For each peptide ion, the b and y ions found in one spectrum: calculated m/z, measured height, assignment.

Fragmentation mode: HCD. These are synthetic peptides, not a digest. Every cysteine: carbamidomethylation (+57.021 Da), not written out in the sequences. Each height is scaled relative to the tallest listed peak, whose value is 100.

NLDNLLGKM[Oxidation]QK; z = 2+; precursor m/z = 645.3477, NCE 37
<peaks>
147.113 / 19% = y1
228.134 / 100% = b2
275.171 / 12% = y2
343.161 / 75% = b3
360.707 / 4% = y6++
417.249 / 5% = y7++
422.207 / 46% = y3
457.204 / 21% = b4
474.271 / 4% = y8++
531.784 / 8% = y9++
550.302 / 12% = y4
570.288 / 26% = b5
588.326 / 7% = y10++
607.323 / 80% = y5
683.372 / 3% = b6
720.407 / 58% = y6
833.491 / 17% = y7
947.534 / 14% = y8
1062.561 / 21% = y9
</peaks>

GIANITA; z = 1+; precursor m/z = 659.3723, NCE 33
<peaks>
171.113 / 48% = b2
191.103 / 19% = y2
242.150 / 41% = b3
304.187 / 5% = y3
356.193 / 100% = b4
418.230 / 3% = y4
469.277 / 55% = b5
570.325 / 13% = b6
</peaks>

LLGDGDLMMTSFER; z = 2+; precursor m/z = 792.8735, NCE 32
<peaks>
175.119 / 12% = y1
227.175 / 26% = b2
284.197 / 6% = b3
304.162 / 4% = y2
399.224 / 5% = b4
451.230 / 6% = y3
538.262 / 15% = y4
571.272 / 5% = b6
639.310 / 31% = y5
736.331 / 3% = y13++
770.350 / 51% = y6
901.391 / 63% = y7
1014.475 / 41% = y8
1129.502 / 13% = y9
1186.523 / 37% = y10
1301.550 / 16% = y11
1358.572 / 100% = y12
1471.656 / 6% = y13
</peaks>

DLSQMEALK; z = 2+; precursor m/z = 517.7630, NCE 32
<peaks>
147.113 / 19% = y1
229.118 / 25% = b2
260.197 / 7% = y2
316.150 / 3% = b3
331.234 / 13% = y3
403.707 / 3% = y7++
460.277 / 13% = y4
591.317 / 29% = y5
719.376 / 14% = y6
806.408 / 100% = y7
</peaks>

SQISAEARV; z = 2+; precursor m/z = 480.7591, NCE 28
<peaks>
216.098 / 100% = b2
329.182 / 12% = b3
345.224 / 9% = y3
373.214 / 2% = y7++
416.214 / 2% = b4
474.267 / 9% = y4
545.304 / 18% = y5
632.336 / 94% = y6
745.420 / 86% = y7
</peaks>

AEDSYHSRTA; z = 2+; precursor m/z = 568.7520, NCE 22
<peaks>
201.087 / 21% = b2
403.146 / 17% = b4
411.199 / 39% = y7++
434.236 / 48% = y4
468.712 / 100% = y8++
473.704 / 24% = b8++
524.228 / 44% = b9++
533.233 / 33% = y9++
571.295 / 56% = y5
703.268 / 39% = b6
734.358 / 16% = y6
821.390 / 19% = y7
936.417 / 25% = y8
</peaks>

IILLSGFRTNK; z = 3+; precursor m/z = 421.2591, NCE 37
<peaks>
147.113 / 6% = y1
227.175 / 36% = b2
261.156 / 3% = y2
340.259 / 1% = b3
361.701 / 3% = y6++
362.203 / 5% = y3
405.217 / 12% = y7++
461.759 / 6% = y8++
518.305 / 4% = y4
665.373 / 3% = y5
722.394 / 22% = y6
809.426 / 100% = y7
922.510 / 35% = y8
1035.595 / 4% = y9
</peaks>

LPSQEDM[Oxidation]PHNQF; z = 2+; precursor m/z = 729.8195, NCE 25
<peaks>
211.144 / 9% = b2
294.145 / 3% = y2
298.176 / 6% = b3
395.171 / 4% = y6++
408.188 / 9% = y3
426.235 / 5% = b4
545.247 / 5% = y4
555.277 / 4% = b5
581.235 / 3% = y9++
583.251 / 18% = b10++
624.751 / 12% = y10++
642.299 / 27% = y5
647.280 / 49% = b11++
670.304 / 13% = b6
673.278 / 100% = y11++
789.335 / 13% = y6
817.340 / 15% = b7
904.362 / 11% = y7
1033.404 / 11% = y8
1051.451 / 14% = b9
1165.494 / 6% = b10
1248.495 / 23% = y10
</peaks>

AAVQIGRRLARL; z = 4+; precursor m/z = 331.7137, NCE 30
<peaks>
143.081 / 9% = b2
281.187 / 3% = y7+++
314.716 / 1% = y5++
318.882 / 3% = y8+++
359.240 / 4% = y3
361.568 / 18% = y9+++
394.591 / 72% = y10+++
398.251 / 3% = b11+++
418.270 / 100% = y11+++
421.278 / 6% = y7++
472.324 / 5% = y4
477.820 / 11% = y8++
541.849 / 19% = y9++
591.383 / 3% = y10++
</peaks>

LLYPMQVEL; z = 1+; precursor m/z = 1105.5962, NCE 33
<peaks>
227.175 / 85% = b2
360.213 / 10% = y3
390.239 / 22% = b3
487.292 / 19% = b4
488.271 / 22% = y4
618.332 / 8% = b5
716.365 / 100% = y6
746.391 / 18% = b6
845.459 / 12% = b7
879.428 / 35% = y7
</peaks>

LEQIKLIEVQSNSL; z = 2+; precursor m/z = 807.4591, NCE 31
<peaks>
132.102 / 5% = y1
219.134 / 46% = y2
243.134 / 40% = b2
333.177 / 13% = y3
371.193 / 100% = b3
420.209 / 17% = y4
484.277 / 37% = b4
533.829 / 6% = b9++
548.267 / 26% = y5
597.858 / 3% = b10++
612.372 / 13% = b5
641.374 / 5% = b11++
647.336 / 7% = y6
725.456 / 61% = b6
741.912 / 15% = b13++
776.378 / 6% = y7
838.540 / 57% = b7
967.582 / 56% = b8
1066.651 / 45% = b9
1130.642 / 8% = y10
1194.709 / 20% = b10
1243.726 / 6% = y11
1281.741 / 8% = b11
1395.784 / 4% = b12
</peaks>

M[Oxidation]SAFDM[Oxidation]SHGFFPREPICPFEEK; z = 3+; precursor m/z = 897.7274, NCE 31
<peaks>
147.113 / 39% = y1
235.075 / 100% = b2
276.155 / 44% = y2
306.112 / 74% = b3
405.198 / 8% = y3
453.180 / 9% = b4
568.207 / 11% = b5
649.319 / 57% = y5
701.345 / 40% = y11++
774.879 / 23% = y12++
809.350 / 29% = y6
876.924 / 70% = y14++
945.454 / 65% = y15++
988.970 / 44% = y16++
1019.487 / 25% = y8
1021.932 / 22% = b17++
1062.488 / 28% = y17++
1120.001 / 33% = y18++
1193.535 / 32% = y19++
1208.513 / 10% = b20++
1229.054 / 22% = y20++
1401.683 / 26% = y11
1752.841 / 19% = y14
</peaks>

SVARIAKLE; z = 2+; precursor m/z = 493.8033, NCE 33
<peaks>
148.060 / 20% = y1
187.108 / 14% = b2
258.145 / 14% = b3
261.145 / 30% = y2
363.735 / 4% = b7++
389.239 / 7% = y3
414.246 / 10% = b4
420.277 / 59% = b8++
460.277 / 3% = y4
527.330 / 6% = b5
598.367 / 39% = b6
726.462 / 100% = b7
729.462 / 3% = y6
800.499 / 23% = y7
839.546 / 8% = b8
</peaks>

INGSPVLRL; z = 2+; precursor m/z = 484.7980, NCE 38
<peaks>
228.134 / 16% = b2
285.156 / 10% = b3
288.203 / 9% = y2
299.208 / 14% = y5++
401.287 / 12% = y3
500.355 / 14% = y4
597.408 / 100% = y5
684.440 / 11% = y6
741.462 / 64% = y7
837.494 / 3% = b8
855.505 / 56% = y8
</peaks>